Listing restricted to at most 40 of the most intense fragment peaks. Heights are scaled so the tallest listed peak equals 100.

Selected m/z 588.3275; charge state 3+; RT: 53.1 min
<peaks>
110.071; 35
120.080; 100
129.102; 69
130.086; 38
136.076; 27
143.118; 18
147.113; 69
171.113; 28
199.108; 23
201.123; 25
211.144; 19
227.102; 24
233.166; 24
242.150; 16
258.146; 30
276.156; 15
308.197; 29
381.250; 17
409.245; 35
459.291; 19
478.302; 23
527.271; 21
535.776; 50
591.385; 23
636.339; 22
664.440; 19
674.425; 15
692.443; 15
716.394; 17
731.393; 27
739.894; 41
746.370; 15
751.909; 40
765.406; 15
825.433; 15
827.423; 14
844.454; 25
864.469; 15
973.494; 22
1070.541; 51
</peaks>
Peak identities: y1 +K 147.113, y2 +E 276.156, y13^2+ 751.909, y1-H2O 129.102, y1-NH3 130.086, y2-H2O 258.146, b11-H2O^2+ 636.339, a2 233.166, imm(H) 110.071, imm(F) 120.080
ID: LFHRIPSFGFSVVEK (probable)
Mods: none
Calculated monoisotopic mass: 1761.9566 Da
Precursor error: +2.3 ppm
Intensity explained: 39%
Cleavages seen: 3 of 14
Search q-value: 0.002
Precursor neutral mass: 1761.961 Da
Probably mixed in: LGLPPLTPEQQEALQK, charge 3, m/z 588.00; its peaks: b2 171.113, b4 381.250, y4 459.291, b5 478.302, b6 591.385, y6 716.394, y7 844.454, y8 973.494, y9 1070.541

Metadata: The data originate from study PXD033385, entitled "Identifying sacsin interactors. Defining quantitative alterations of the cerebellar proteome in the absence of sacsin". Species listed for the study: Homo sapiens and Mus musculus. Sample conditions: strain: C57BL/6; material: cerebellum; genotype: Sacs knockout; extract: whole tissue lysate (8 M urea); method: Orbitrap Exploris 480. Digested with trypsin. Fragmented using HCD.